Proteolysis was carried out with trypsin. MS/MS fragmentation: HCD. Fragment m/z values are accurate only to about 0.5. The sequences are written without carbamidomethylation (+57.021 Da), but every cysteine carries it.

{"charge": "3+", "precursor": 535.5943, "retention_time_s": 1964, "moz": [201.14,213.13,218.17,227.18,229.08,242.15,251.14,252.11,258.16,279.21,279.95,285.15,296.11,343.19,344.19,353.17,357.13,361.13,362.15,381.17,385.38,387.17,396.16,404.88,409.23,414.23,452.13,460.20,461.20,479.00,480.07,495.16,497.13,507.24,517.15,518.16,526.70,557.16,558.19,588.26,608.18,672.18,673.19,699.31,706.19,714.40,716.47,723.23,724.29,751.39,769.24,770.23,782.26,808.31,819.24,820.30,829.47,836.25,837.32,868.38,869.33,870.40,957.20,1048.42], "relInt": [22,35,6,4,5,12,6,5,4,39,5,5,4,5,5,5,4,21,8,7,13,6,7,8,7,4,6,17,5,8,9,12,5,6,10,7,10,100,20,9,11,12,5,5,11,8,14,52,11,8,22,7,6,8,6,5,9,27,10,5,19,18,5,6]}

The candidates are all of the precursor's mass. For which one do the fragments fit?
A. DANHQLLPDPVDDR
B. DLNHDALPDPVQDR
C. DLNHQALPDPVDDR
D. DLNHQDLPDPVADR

D, namely DLNHQDLPDPVADR. Number of matched b and y ions: 2 for A, 4 for B, 6 for C and 15 for D.

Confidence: confident, 99%
Marked peaks: 229.08 is b2; 279.21 is y5++; 361.13 is y3; 385.38 is y7++; 452.13 is a4; 460.20 is y4; 461.20 is y4 13C; 480.07 is b4; 557.16 is y5; 558.19 is y5 13C; 608.18 is b5; 672.18 is y6; 673.19 is y6 13C; 706.19 is b6-NH3; 723.23 is b6; 724.29 is b6 13C; 769.24 is y7; 770.23 is y7 13C; 819.24 is b7-NH3; 836.25 is b7; 837.32 is b7 13C; 1048.42 is b9